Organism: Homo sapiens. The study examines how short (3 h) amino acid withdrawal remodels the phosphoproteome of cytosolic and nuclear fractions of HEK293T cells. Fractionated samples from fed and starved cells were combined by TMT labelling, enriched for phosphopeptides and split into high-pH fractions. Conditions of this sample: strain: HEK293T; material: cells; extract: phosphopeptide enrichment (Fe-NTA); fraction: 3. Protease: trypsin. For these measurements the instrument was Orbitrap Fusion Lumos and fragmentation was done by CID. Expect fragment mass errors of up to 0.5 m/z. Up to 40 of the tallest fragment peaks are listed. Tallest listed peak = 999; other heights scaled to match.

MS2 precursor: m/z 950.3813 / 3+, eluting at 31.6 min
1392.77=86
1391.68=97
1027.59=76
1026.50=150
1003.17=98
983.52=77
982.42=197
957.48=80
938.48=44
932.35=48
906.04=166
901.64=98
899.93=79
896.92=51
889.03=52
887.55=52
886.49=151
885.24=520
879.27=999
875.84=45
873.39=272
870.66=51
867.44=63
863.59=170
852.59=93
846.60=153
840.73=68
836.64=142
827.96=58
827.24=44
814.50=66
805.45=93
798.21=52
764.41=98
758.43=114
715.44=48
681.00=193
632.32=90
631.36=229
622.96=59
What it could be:
- [TMT6plex]-ALSSAVQAS[Phospho]PTS[Phospho]PGGS[Phospho]PSS[Phospho]PSSGQR - 55%
- [TMT6plex]-ALSSAVQAS[Phospho]PTS[Phospho]PGGS[Phospho]PS[Phospho]SPSSGQR - 20%
- [TMT6plex]-ALSSAVQASPT[Phospho]S[Phospho]PGGS[Phospho]PSS[Phospho]PSSGQR - 5%
The fragments leave the site open.
Precursor neutral mass: 2848.122 Da
Identified fragments for the leading candidate:
| m/z | ion |
|---|---|
| 631.36 | y6 or a5 |
| 681.00 | y13²⁺ |
| 715.44 | y14-H3PO4²⁺ |
| 758.43 | b6 |
| 764.41 | y14²⁺ |
| 798.21 | y7 |
| 814.50 | y16-H3PO4²⁺ |
| 863.59 | y16²⁺ |
| 885.24 | y8 |
| 886.49 | b7 |
| 887.55 | b7 iso1 |
| 957.48 | b8 |
| 982.42 | y9 |
| 983.52 | y9 iso1 |
| 1026.50 | b18²⁺ or b9-H3PO4 |
| 1391.68 | b12-H3PO4 |
| 1392.77 | b12-H3PO4 iso1 |